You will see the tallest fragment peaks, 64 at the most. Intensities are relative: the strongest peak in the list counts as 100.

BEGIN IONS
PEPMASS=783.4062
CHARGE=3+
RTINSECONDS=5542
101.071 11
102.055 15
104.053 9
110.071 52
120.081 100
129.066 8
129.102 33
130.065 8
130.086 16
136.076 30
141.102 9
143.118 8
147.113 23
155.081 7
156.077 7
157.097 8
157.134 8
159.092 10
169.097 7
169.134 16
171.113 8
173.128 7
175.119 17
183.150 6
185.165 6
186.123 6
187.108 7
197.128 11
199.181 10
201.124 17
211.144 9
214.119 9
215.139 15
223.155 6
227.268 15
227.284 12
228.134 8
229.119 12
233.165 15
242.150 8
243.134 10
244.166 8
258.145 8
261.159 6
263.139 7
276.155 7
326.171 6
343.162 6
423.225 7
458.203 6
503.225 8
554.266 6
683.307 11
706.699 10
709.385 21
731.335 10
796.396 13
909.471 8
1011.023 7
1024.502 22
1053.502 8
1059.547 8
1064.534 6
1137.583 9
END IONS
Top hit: VGIGGDPIPGSNFIDILEMFEK
Probability: 0.90
Chemical formula: C107H166N24O33S
Intensity explained: 43%
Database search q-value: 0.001
Neutral mass: 2347.197 Da
Termini: one end was not made by the enzyme
Interpreted peaks:
147.113 y1
276.155 y2
423.225 y3
554.266 y4
683.307 y5
796.396 y6
909.471 y7
1024.502 y8
1137.583 y9
157.097 b2
709.385 b8
1064.534 b12
130.086 y1-NH3
258.145 y2-H2O
129.102 a2
228.134 int(GIG)
326.171 int(DPI)
343.162 int(IGGD)
503.225 int(PGSNF)
102.055 imm(E)
104.053 imm(M)
120.081 imm(F)

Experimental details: Digestion: trypsin. Fragmentation was done with HCD.